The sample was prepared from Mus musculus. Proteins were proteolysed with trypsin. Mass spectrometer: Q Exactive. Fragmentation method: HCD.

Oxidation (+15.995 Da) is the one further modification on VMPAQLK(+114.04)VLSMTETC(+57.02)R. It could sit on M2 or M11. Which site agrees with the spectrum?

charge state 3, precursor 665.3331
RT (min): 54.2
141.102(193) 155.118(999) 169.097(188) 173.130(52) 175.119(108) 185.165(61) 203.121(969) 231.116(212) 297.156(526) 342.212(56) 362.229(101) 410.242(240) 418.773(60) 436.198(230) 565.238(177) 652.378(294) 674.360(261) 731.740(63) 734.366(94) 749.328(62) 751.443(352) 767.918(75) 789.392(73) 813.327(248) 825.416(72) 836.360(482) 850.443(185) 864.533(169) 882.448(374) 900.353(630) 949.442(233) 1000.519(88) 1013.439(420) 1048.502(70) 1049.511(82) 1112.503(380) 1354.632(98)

M11 fits y7 at 900.353, y8 at 1013.439 and y9 at 1112.503; the alternative, M2, fails to. The site is M11, and the peptide is written VMPAQLK(+114.04)VLSM(+15.99)TETC(+57.02)R.

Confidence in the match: near certain, 99%
Peak assignments: 141.102 int. PA-CO, 169.097 int. PA, 175.119 y1, 203.121 a2, 231.116 b2, 297.156 int. PAQ, 342.212 int. K(+114.04)V, 410.242 int. PAQL, 436.198 y3, 565.238 y4, 652.378 int. PAQLK(+114.04), 734.366 y11^2, 749.328 y6-CH4SO, 751.443 int. PAQLK(+114.04)V, 789.392 y12-H2O^2, 813.327 y6, 836.360 y7-CH4SO, 850.443 y14-CH4SO^2, 882.448 y14^2, 900.353 y7, 949.442 y8-CH4SO, 1013.439 y8, 1048.502 y9-CH4SO, 1049.511 y9-CH4SO iso1, 1112.503 y9, 1354.632 y10